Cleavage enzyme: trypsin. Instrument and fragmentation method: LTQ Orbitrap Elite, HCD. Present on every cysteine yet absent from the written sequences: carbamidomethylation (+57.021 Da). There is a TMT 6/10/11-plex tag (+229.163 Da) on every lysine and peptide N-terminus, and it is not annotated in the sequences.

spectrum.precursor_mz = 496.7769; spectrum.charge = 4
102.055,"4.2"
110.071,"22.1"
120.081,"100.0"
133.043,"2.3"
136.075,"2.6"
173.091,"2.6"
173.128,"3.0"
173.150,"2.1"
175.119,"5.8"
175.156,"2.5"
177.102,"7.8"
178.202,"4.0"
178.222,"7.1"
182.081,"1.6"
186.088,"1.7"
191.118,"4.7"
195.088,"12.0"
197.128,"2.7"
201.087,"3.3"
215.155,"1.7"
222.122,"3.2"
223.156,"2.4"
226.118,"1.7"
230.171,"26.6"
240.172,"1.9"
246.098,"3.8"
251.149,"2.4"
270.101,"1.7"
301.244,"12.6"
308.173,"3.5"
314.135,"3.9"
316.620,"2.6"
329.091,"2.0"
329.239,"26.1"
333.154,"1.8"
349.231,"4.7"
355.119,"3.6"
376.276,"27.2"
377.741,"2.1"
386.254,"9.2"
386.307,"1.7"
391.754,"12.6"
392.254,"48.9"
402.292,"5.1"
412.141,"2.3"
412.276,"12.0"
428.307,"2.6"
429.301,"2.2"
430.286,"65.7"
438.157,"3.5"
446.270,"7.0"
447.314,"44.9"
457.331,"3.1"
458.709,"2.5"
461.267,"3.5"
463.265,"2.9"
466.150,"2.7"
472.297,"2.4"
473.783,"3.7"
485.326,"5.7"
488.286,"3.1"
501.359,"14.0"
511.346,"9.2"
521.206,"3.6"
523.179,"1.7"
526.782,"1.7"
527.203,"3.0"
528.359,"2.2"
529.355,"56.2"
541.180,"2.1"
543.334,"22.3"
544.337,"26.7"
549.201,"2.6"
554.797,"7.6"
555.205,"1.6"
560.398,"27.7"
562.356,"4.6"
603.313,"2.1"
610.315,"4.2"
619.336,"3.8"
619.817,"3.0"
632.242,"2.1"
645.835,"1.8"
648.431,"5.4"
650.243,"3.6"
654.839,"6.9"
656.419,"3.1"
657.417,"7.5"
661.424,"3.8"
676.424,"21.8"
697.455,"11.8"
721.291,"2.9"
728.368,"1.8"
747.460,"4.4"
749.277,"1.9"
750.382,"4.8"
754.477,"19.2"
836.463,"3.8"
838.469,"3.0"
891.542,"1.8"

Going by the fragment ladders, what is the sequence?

Precursor: m/z 496.7769; charge: 4+; neutral mass: 1983.078 Da.

Here is the y series, read from the C-terminus and starting from water plus a proton (19.018):
y1 376.276: +357.258 = K(+229.16)
y2 447.314: +71.038 = A
y3 560.398: +113.084 = L/I
y4 697.455: +137.057 = H
y5 754.477: +57.022 = G
y6 891.542: +137.065 = H
Final y -> MH+: 1092.54 = residues left unassigned

b ladder from the N-terminus, baseline proton = 1.007:
b1 329.239: +328.232 = V with the terminal +229.16
b2 430.286: +101.047 = T
b3 529.355: +99.069 = V
b4 676.424: +147.069 = F
b5 747.460: +71.036 = A

Joining the ladders at b 747.460 and y 891.542: 346.09 = a gap that could be C(+57.02) + W

The steps fix VTVFA<346.09>HGHLAK, where a mass stands for residues that they leave open. Mass does not tell L from I, so L stands for either.

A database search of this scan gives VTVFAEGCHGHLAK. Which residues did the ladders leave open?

Gap 346.09 -> EGC(cam) (346.095)
Total: 1983.077 Da calculated, 1983.078 Da from the precursor.

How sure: high
Fragment ions:
* 376.276 = y1
* 447.314 = y2
* 560.398 = y3
* 697.455 = y4
* 349.231 = y4++
* 754.477 = y5
* 377.741 = y5++
* 891.542 = y6
* 446.270 = y6++
* 554.797 = y8++
* 654.839 = y10++
* 728.368 = y11++
* 329.239 = b1
* 430.286 = b2
* 529.355 = b3
* 676.424 = b4
* 747.460 = b5
* 429.301 = y2-H2O
* 610.315 = y9-H2O++
* 645.835 = y10-H2O++
* 412.276 = b2-H2O
* 511.346 = b3-H2O
* 301.244 = a1
* 402.292 = a2
* 501.359 = a3
* 648.431 = a4
* 173.091 = internal AE-CO
* 195.088 = internal HG
* 201.087 = internal AE
* 223.156 = internal HL-CO
* 251.149 = internal HL
* 308.173 = internal GHL
* 355.119 = internal GCH
* 412.141 = internal GCHG
* 102.055 = immonium E
* 110.071 = immonium H
* 120.081 = immonium F
* 133.043 = immonium C(cam)
* 230.171 = tag ion